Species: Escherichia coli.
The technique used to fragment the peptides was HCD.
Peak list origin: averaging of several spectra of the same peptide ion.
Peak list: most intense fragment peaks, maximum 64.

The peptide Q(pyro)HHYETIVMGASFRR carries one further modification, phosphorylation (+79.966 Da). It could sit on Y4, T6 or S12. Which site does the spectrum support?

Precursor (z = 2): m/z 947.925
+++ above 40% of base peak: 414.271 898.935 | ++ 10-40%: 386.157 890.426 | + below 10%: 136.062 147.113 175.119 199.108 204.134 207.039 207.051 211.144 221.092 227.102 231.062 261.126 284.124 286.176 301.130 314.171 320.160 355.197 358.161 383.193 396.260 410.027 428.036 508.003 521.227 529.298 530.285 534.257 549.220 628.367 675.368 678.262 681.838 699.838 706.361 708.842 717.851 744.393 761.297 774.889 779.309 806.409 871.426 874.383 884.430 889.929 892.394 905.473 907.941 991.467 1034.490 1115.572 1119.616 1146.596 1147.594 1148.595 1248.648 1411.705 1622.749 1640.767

Q(pyro)HHYETIVMGAS(ph)FRR, with S12 as the site. The signal assigned to b6 at 779.309 and b8 at 991.467 is compatible with S12 and not with T6. For b4 at 549.220, b5 at 678.262 and b8 at 991.467, S12 gives a match and placement on Y4 gives none.

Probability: 99%
Fragment assignments: 175.119 is y1, 386.157 is b3, 549.220 is b4, 678.262 is b5, 779.309 is b6, 892.394 is b7, 991.467 is b8, 675.368 is y6-H3PO4, 806.409 is y7-H3PO4, 905.473 is y8-H3PO4, 1119.616 is y10-H3PO4, 1248.648 is y11-H3PO4, 1411.705 is y12-H3PO4, 706.361 is y12-H3PO4²⁺, 774.889 is y13-H3PO4²⁺, 761.297 is b6-H2O, 874.383 is b7-H2O, 1622.749 is b14-H3PO4, 358.161 is a3, 521.227 is a4, 898.935 is parent-H3PO4²⁺, 301.130 is int. HY